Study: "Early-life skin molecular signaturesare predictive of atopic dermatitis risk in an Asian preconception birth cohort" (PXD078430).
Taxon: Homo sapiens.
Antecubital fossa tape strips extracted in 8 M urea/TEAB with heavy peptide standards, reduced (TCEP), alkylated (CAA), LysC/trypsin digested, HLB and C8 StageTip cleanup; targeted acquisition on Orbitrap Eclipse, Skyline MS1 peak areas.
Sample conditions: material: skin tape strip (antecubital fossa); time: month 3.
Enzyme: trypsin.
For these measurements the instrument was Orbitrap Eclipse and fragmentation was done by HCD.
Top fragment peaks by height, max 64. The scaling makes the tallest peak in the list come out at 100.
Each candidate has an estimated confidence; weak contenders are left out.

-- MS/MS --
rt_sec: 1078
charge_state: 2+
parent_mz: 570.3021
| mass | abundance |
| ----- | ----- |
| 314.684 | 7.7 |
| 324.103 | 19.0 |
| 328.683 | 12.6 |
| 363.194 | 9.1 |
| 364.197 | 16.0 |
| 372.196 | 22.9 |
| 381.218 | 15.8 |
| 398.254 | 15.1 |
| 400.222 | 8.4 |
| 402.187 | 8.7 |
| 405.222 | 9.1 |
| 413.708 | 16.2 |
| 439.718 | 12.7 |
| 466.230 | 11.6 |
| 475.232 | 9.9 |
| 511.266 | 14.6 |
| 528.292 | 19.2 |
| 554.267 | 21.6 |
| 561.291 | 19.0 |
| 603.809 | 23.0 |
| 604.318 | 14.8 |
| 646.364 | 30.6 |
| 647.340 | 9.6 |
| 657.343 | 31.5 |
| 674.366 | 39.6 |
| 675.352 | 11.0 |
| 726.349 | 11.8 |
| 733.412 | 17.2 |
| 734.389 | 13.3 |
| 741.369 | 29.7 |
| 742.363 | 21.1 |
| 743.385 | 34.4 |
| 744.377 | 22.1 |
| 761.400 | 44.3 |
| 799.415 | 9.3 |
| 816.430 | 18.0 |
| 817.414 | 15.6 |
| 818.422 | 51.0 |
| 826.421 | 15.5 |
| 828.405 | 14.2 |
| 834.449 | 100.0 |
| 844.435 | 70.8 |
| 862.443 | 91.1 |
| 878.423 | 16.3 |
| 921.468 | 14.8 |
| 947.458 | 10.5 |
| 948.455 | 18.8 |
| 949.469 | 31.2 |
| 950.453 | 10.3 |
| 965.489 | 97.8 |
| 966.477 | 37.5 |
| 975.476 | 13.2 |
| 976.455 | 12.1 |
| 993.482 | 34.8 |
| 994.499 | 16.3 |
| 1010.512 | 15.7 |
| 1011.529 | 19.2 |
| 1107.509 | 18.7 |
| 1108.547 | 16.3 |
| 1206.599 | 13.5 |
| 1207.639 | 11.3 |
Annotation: {"b_5-H2O++": 328.683, "b_6-H2O++": 372.196, "b_3-NH3": 381.218, "b_3": 398.254, "y_4": 466.230, "b_4-NH3": 528.292, "p-H2O++": 561.291, "a_5": 646.364, "b_5-NH3": 657.343, "b_5": 674.366, "b_6-H2O": 743.385, "b_6-NH3": 744.377, "b_6": 761.400, "a_7": 834.449, "b_7-H2O": 844.435, "b_7": 862.443, "a_8": 965.489, "b_8-H2O": 975.476, "b_8-NH3": 976.455, "b_8": 993.482, "y_8-NH3": 994.499, "y_8": 1011.529}
Peptide matches:
* QLRFESTMK - possible
* QLC(cam)EVLQNK(+8) - unlikely